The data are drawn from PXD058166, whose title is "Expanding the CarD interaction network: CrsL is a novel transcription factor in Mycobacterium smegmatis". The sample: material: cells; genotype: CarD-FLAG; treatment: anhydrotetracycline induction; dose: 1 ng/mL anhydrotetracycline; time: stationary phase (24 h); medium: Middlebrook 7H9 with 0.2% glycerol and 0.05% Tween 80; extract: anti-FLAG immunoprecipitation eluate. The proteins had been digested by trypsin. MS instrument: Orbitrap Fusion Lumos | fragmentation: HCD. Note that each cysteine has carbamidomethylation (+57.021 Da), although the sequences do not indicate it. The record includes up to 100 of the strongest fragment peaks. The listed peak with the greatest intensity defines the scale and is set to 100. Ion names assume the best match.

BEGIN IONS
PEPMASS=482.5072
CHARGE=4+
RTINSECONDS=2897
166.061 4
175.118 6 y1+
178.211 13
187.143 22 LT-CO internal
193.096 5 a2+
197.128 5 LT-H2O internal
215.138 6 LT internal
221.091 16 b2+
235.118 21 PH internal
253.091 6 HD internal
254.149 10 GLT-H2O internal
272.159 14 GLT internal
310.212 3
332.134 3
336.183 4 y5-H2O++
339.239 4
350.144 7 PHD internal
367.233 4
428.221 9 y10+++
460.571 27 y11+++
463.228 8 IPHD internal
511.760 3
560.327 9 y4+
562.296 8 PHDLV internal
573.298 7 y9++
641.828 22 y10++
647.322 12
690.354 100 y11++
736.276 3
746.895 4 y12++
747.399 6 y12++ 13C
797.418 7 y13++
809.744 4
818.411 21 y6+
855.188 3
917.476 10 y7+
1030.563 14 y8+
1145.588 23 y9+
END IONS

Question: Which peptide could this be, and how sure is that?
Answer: YGLTIPHDLVEEAWKR
Certainty: 0.99

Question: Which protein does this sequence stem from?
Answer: Propane 2-monooxygenase, hydroxylase component large subunit (mimA, A0QTU8), residues 310 to 325.